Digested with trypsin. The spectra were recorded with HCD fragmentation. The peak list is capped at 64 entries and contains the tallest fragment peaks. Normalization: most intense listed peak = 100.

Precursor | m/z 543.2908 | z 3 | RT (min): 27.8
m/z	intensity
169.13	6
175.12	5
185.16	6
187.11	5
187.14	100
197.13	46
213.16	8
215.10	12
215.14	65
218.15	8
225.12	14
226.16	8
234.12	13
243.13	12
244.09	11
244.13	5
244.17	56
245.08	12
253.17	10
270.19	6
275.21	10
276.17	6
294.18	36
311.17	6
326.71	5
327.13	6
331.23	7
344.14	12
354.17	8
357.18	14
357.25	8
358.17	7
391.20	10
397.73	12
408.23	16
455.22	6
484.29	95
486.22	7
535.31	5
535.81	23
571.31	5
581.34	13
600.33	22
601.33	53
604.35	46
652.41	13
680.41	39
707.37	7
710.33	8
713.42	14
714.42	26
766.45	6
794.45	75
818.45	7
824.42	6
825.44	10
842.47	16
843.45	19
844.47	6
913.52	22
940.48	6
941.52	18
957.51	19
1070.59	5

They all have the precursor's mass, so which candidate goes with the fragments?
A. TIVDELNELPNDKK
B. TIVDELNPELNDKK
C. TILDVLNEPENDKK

TIVDELNELPNDKK (A). Count of matched b and y ions: 8 for A, 6 for B and 3 for C.

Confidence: 0.99
Peaks accounted for: y3-NH3 2+ = 187.11, a2 = 187.14, b2-H2O = 197.13, b2 = 215.14, y2 = 275.21, int(PND) = 327.13, int(VDE) = 344.14, int(ELN) = 357.18, int(NDK) = 358.17, y5 = 601.33, y12 2+ = 707.37, y6 = 714.42, y7-H2O = 825.44, y7 = 843.45, y8-NH3 = 940.48, y8 = 957.51, y9 = 1070.59